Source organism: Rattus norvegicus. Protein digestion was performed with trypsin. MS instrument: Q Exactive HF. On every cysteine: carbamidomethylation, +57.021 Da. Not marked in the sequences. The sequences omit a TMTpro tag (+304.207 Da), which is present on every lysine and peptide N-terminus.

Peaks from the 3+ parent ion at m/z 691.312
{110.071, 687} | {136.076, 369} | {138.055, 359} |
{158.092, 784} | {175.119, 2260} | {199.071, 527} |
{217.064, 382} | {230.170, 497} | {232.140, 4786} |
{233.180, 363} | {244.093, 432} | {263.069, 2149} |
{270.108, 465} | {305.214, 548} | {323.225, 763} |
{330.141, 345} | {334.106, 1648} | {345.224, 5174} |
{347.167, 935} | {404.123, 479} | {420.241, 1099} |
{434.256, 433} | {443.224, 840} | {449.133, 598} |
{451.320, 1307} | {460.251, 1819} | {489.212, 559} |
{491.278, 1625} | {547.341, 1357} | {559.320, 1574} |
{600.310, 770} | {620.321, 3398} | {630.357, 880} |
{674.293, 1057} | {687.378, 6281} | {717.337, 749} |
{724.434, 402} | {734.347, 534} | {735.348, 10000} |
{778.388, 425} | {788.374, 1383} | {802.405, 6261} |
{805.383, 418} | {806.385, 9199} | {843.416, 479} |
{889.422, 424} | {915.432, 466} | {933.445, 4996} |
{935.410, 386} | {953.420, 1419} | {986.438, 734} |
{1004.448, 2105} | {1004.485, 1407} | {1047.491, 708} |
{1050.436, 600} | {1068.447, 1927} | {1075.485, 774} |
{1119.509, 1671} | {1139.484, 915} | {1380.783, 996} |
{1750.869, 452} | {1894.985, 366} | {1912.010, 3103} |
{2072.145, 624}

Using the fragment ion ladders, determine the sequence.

The precursor at m/z 691.312 with charge 3+ has a neutral mass of 2070.914 Da.

Stepping through the y ions from the C-terminus, beginning from water plus a proton (19.018):
y1 175.119: +156.101 = R
y2 232.140: +57.021 = G
y3 347.167: +115.027 = D
y4 460.251: +113.084 = L/I
y5 559.320: +99.069 = V
y6 630.357: +71.037 = A
y7 687.378: +57.021 = G
y8 802.405: +115.027 = D
y9 933.445: +131.040 = M
y10 1004.485: +71.040 = A
y11 1119.509: +115.024 = D
Beyond the last y ion, up to the whole peptide (MH+): 952.41 = a stretch that the mass alone does not identify

b-ion ladder, read starting at the N-terminus, from a single proton (1.007):
b1 420.241: +419.234 = D with the terminal +304.21
b2 491.278: +71.037 = A
b3 620.321: +129.043 = E
b4 735.348: +115.027 = D
b5 806.385: +71.037 = A
b6 953.420: +147.035 = M(+15.99)
b7 1068.447: +115.027 = D
b8 1139.484: +71.037 = A

The matching peptide is DAEDAM(ox)DAMDGAVLDGR; 2070.916 Da is its calculated mass. These steps cannot tell L from I.

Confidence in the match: secure
Annotated peaks: 735.35 = b4, 806.39 = b5, 687.38 = y7, 802.41 = y8, 933.45 = y9, 232.14 = y2, 620.32 = b3, 175.12 = y1, 263.07 = internal M(ox)D, 1004.45 = b7-CH4SO, 1068.45 = b7, 460.25 = y4, 1119.51 = y11, 334.11 = internal DAM(ox), 491.28 = b2, 559.32 = y5, 953.42 = b6, 1004.49 = y10, 788.37 = b5-H2O, 420.24 = b1, 347.17 = y3, 1139.48 = b8, 630.36 = y6, 443.22 = y4-NH3, 158.09 = y1-NH3, 1075.49 = b8-CH4SO, 717.34 = b4-H2O, 1050.44 = b7-H2O, 449.13 = internal DAM(ox)D, 305.21 = cleaved tag, 915.43 = y9-H2O, 244.09 = internal DGA, 778.39 = a5, 889.42 = b6-CH4SO, 935.41 = b6-H2O, 330.14 = y3-NH3